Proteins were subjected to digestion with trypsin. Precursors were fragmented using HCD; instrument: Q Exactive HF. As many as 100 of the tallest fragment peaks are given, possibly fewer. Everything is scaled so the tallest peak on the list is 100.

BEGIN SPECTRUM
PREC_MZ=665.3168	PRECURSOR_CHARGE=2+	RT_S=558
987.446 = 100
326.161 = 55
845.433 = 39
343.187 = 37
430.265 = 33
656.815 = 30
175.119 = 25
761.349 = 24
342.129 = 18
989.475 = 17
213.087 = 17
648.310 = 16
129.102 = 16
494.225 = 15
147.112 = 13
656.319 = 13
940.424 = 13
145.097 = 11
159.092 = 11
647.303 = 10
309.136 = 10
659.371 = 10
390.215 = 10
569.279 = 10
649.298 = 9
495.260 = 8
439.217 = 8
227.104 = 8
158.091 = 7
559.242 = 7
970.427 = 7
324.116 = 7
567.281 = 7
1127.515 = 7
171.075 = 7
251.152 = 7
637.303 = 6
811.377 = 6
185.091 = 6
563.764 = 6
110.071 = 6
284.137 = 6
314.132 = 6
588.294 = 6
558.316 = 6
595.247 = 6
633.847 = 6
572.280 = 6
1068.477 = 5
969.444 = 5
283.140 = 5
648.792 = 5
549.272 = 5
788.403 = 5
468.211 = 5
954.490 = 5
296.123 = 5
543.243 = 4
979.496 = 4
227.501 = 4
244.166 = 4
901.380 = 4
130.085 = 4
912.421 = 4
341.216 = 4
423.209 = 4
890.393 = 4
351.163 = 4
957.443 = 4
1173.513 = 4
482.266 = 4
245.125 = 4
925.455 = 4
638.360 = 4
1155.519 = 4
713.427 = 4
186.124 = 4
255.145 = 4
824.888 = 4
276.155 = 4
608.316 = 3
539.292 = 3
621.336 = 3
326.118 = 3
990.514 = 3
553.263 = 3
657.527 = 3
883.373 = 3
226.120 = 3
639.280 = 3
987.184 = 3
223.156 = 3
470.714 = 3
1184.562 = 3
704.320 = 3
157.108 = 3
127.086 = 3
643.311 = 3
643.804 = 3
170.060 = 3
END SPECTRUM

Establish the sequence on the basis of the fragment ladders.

With a charge of 2+, the precursor at m/z 665.3168 amounts to 1328.619 Da as a neutral molecule.

Reading the y ions from the C-terminus, with water plus a proton (19.018) as the start:
y1 175.119: +156.101 = R
y3 390.215: +215.096 = a gap consistent with N + T, or Q + S
y5 647.303: +257.088 = a gap consistent with C(+57.02) + P, or E + Q
y6 704.320: +57.017 = G
y7 761.349: +57.029 = G
y8 890.393: +129.044 = E
y9 987.446: +97.053 = P
Delta (MH+ - last y): 342.18 = a gap consistent with R + W

The b ladder begins at 1.007 (a proton) and is read from the N-terminus:
b2 343.187: +342.180 = a gap consistent with R + W
b4 569.279: +226.092 = a gap consistent with E + P
b 811.377: +242.098 = a gap consistent with N + Q
b 940.424: +129.047 = E
b 1068.477: +128.053 = Q
b 1155.519: +87.042 = S
Delta (MH+ - H2O - last b): 156.10 = R

Joining the ladders at b 811.377 and y 647.303: 128.05 = Q

From these steps alone: {342.180}PEGGQEQSR.

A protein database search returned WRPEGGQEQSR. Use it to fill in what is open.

- WR: calculated 342.180, observed 342.180
Peptide mass: 1328.622 Da (calculated).

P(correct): 0.99
Peak labels: y1-H2O at 157.11; y1-NH3 at 158.09; imm. W at 159.09; y1 at 175.12; internal PE at 227.10; y2-NH3 at 245.13; b2-NH3 at 326.16; b2 at 343.19; y3 at 390.22; b3-NH3 at 423.21; b8 2+ at 470.71; y9 2+ at 494.23; y10-NH3 2+ at 563.76; b4 at 569.28; y10 2+ at 572.28; y5 at 647.30; p-H2O 2+ at 656.32; p-NH3 2+ at 656.82; y6 at 704.32; y7 at 761.35; b7 at 811.38; y8 at 890.39; b8 at 940.42; y9-H2O at 969.44; y9-NH3 at 970.43; y9 at 987.45; b9 at 1068.48; a10 at 1127.52; b10 at 1155.52